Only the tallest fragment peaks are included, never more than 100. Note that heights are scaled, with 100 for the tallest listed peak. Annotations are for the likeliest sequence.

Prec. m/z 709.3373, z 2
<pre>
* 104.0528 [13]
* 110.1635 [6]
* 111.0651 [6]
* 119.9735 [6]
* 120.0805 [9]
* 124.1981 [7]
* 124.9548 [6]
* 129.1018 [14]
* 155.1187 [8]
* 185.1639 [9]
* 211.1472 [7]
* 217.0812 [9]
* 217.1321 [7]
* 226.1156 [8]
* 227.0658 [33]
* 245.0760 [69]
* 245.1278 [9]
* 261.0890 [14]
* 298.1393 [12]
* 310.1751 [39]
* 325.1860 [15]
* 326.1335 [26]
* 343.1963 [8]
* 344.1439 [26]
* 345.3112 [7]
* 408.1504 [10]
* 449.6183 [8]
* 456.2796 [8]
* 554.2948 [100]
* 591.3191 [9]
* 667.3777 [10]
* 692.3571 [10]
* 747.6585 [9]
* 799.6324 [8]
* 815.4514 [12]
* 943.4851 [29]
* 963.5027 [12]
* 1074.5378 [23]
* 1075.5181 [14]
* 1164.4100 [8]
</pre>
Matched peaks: {"y4": 554.29, "b2": 245.08, "y2": 310.18, "b2-H2O": 227.07, "y7": 943.49, "b3-H2O": 326.13, "b3": 344.14, "y8": 1074.54, "int. ME": 261.09, "y1-H2O": 129.10, "immonium M": 104.05, "y5": 667.38, "int. PF": 245.13, "a2": 217.08, "immonium F": 120.08, "int. PF-CO": 217.13}
Likeliest peptide: EDVMEFLPFYK (confidence 0.99)
Theoretical neutral mass: 1416.6635 Da | Precursor mass error: -2.5 ppm | Bonds covered: 6 of 10 | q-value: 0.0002 | From protein: Protein-lysine N-methyltransferase EFM1 (EFM1, P38732) | Position in protein: 519-529 | Species: Saccharomyces cerevisiae | Observed mass: 1416.660 Da | Residues the ladder does not order: E1-D2, E5-F6, P8-F9, Y10-K11

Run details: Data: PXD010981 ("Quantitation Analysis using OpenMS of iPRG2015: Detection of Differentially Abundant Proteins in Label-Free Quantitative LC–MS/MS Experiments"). Sample source (organism): Saccharomyces cerevisiae. Recorded for this sample: strain: S288c (ATCC 204508); material: tryptic digest of whole cells with spiked-in protein digests; spike-in mixture: sample 1. Protein cleavage by trypsin. Precursors were fragmented using HCD; instrument: Q Exactive.